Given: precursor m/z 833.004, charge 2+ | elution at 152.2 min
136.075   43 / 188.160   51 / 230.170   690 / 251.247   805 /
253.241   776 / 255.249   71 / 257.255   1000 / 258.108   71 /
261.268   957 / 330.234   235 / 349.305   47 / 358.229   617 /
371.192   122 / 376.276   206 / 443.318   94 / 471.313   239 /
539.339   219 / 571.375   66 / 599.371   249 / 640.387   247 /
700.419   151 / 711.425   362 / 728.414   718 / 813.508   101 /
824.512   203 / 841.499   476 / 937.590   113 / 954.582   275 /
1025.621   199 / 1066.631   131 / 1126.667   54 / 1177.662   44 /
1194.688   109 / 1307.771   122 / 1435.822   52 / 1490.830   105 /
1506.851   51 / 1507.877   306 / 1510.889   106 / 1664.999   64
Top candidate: [TMT6plex]-QIQEIIATYK[TMT6plex]
Confidence: 99%
Alternative assignments: -
Formula: C71[13C]8H131N15[15N]2O21; Bonds covered: 9 of 9; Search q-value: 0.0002; Taxon: Mytilus galloprovincialis; Stretches of unproven order: none
Fragment matches: imm Y at 136.075; intact tag at 230.170; internal QE at 258.108; a1 at 330.234; b1 at 358.229; internal IQE at 371.192; y1 at 376.276; a2 at 443.318; b2 at 471.313; y2 at 539.339; a3 at 571.375; b3 at 599.371; y3 at 640.387; a4 at 700.419; y4 at 711.425; b4 at 728.414; a5 at 813.508; y5 at 824.512; b5 at 841.499; y6 at 937.590; b6 at 954.582; b7 at 1025.621; y7 at 1066.631; b8 at 1126.667; y8-NH3 at 1177.662; y8 at 1194.688; y9 at 1307.771; precursor at 1664.999

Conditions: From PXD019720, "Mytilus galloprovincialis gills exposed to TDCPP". The sample under study is from Mytilus galloprovincialis. Sample details: run type: fraction series; material: gills; mixed conditions: control, solvent control (acetone) and TDCPP 10 µg/L at 7 and 28 days; extract: high pH reversed-phase peptide fraction; fraction: fraction 6. The protease here was trypsin. Instrument used: LTQ Orbitrap Elite.